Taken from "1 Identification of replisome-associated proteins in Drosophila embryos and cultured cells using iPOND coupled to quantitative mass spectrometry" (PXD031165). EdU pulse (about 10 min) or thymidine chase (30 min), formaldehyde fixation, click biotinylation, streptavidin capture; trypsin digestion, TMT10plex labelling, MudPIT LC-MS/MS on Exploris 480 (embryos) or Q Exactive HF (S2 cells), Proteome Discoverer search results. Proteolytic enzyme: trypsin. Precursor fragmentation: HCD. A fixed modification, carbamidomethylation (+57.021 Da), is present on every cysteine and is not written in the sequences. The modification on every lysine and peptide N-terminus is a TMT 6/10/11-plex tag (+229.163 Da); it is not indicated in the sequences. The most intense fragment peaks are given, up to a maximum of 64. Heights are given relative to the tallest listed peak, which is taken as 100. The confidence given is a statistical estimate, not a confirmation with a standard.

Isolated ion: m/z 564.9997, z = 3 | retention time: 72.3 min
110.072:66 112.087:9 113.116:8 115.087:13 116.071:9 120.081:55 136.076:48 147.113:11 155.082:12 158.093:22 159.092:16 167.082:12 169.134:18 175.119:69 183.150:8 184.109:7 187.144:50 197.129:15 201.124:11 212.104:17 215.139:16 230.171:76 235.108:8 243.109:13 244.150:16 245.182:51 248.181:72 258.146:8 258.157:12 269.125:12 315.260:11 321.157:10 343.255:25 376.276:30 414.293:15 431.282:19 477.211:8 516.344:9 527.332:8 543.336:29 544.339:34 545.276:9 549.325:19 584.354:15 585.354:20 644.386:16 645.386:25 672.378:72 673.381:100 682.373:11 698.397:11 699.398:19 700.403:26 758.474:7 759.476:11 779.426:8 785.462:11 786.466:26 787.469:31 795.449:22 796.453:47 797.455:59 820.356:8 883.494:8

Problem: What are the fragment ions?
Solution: 175.12 y1 +R; 527.33 y5; 584.35 y6 +G; 698.40 y7 +N; 795.45 y8 +P; 343.26 b1 +L; 414.29 b2 +A; 543.34 b3 +E; 672.38 b4 +E; 785.46 b5 +I; 158.09 y1-NH3; 315.26 a1; 644.39 a4; 269.13 int(PNG); 112.09 imm R-NH3; 230.17 cleaved tag

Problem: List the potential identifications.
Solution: LAEEILPNGPVGVR, 0.99

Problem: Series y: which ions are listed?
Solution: y1, y5, y6, y7 and y8.

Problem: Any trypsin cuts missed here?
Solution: None present.

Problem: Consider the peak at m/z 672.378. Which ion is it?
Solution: m/z 672.378, ion b4, the first 4 residues (LAEE), charge 1+.

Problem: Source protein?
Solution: SD19268p (Dmel\CG8778, A1Z934), residues 234 to 247.